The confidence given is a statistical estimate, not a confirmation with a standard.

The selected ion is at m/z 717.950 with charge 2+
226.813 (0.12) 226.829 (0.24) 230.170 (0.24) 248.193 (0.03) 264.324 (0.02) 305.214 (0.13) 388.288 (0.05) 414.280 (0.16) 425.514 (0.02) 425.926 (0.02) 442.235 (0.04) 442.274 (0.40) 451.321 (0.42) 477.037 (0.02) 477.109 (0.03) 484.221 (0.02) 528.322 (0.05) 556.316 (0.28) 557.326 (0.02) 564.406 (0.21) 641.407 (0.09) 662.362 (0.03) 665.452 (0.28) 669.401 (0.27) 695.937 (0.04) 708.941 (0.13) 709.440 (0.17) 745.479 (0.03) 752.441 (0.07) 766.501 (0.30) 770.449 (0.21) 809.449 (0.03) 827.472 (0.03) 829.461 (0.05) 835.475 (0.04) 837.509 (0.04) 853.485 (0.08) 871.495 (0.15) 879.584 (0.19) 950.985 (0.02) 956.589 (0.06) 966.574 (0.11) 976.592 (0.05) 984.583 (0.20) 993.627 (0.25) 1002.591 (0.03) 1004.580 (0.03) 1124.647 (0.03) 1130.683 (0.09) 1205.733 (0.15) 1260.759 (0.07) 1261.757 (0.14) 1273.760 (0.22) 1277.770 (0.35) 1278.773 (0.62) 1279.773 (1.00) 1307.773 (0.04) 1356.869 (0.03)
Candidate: [TMTpro]-HNLTTLK[TMTpro] (confidence 99%)
Modified residues: a TMTpro tag on the N-terminus and a TMTpro tag on K7; Formula: C52[13C]14H113N13[15N]4O17; Calculated monoisotopic mass: 1433.8851 Da; Bond coverage: 6 of 6; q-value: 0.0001
Peak identities:
226.813 (0.12) [?] 226.829 (0.24) [?] 230.170 (0.24) [?] 248.193 (0.03) [?] 264.324 (0.02) [?] 305.214 (0.13) [tag ion] 388.288 (0.05) [?] 414.280 (0.16) [a(1)] 425.514 (0.02) [?] 425.926 (0.02) [?] 442.235 (0.04) [?] 442.274 (0.40) [b(1)] 451.321 (0.42) [y(1)] 477.037 (0.02) [?] 477.109 (0.03) [?] 484.221 (0.02) [?] 528.322 (0.05) [a(2)] 556.316 (0.28) [b(2)] 557.326 (0.02) [?] 564.406 (0.21) [y(2)] 641.407 (0.09) [a(3)] 662.362 (0.03) [?] 665.452 (0.28) [y(3)] 669.401 (0.27) [b(3)] 695.937 (0.04) [?] 708.941 (0.13) [precursor-18^2+] 709.440 (0.17) [precursor-17^2+] 745.479 (0.03) [?] 752.441 (0.07) [b(4)-18] 766.501 (0.30) [y(4)] 770.449 (0.21) [b(4)] 809.449 (0.03) [?] 827.472 (0.03) [?] 829.461 (0.05) [?] 835.475 (0.04) [?] 837.509 (0.04) [?] 853.485 (0.08) [b(5)-18] 871.495 (0.15) [b(5)] 879.584 (0.19) [y(5)] 950.985 (0.02) [?] 956.589 (0.06) [a(6)] 966.574 (0.11) [b(6)-18] 976.592 (0.05) [y(6)-17] 984.583 (0.20) [b(6)] 993.627 (0.25) [y(6)] 1002.591 (0.03) [?] 1004.580 (0.03) [?] 1124.647 (0.03) [?] 1130.683 (0.09) [?] 1205.733 (0.15) [?] 1260.759 (0.07) [?] 1261.757 (0.14) [?] 1273.760 (0.22) [?] 1277.770 (0.35) [?] 1278.773 (0.62) [?] 1279.773 (1.00) [?] 1307.773 (0.04) [?] 1356.869 (0.03) [?]

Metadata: The protein sample was treated with trypsin for digestion. Tandem mass spectra were obtained on Orbitrap Fusion Lumos.